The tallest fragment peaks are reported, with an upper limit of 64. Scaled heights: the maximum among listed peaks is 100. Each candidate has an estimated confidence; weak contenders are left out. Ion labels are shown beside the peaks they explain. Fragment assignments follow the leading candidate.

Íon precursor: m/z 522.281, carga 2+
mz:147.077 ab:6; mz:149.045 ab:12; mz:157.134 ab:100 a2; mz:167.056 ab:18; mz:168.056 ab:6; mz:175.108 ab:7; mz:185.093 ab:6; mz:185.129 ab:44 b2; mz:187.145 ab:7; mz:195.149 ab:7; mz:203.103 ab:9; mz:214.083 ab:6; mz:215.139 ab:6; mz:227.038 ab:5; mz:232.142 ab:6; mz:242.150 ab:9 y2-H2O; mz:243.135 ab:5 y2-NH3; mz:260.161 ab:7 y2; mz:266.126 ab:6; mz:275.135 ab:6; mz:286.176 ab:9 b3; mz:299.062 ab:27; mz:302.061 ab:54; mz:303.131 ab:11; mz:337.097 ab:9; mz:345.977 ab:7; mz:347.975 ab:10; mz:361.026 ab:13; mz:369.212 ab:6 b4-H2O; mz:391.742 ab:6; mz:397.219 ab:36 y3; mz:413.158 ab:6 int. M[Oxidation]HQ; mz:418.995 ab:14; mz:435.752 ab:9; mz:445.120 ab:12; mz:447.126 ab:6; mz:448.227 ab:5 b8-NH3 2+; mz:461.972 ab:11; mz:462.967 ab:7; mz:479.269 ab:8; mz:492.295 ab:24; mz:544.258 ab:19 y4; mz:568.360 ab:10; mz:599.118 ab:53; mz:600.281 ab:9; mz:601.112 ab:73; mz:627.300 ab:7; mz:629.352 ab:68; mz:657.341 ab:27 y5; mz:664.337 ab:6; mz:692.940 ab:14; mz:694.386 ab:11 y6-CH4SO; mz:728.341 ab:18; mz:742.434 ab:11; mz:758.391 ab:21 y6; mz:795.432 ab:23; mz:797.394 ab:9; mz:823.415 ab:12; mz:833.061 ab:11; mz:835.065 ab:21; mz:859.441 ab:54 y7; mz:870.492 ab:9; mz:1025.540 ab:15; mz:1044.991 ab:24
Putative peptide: ALTTLM[Oxidation]HQL (confident)
Monoisotopic mass: 1042.5481 Da
Matched intensity: 33%
Backbone bonds with an ion: 6 of 8
Precursor neutral mass: 1042.547 Da
Order not fixed by the main ion series: A1-L2, Q8-L9

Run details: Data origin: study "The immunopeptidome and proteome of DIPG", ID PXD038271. The specimen is from Homo sapiens. Conditions of this sample: strain: SU-DIPG43; material: cultured cells; health: diffuse intrinsic pontine glioma; medium: tumor stem medium; extract: HLA-A2 peptide pull-down (BB7.2); method: Q Exactive Plus, nanoLC-MS/MS DDA. Was there a digestion step? No, the peptides were measured without protease treatment.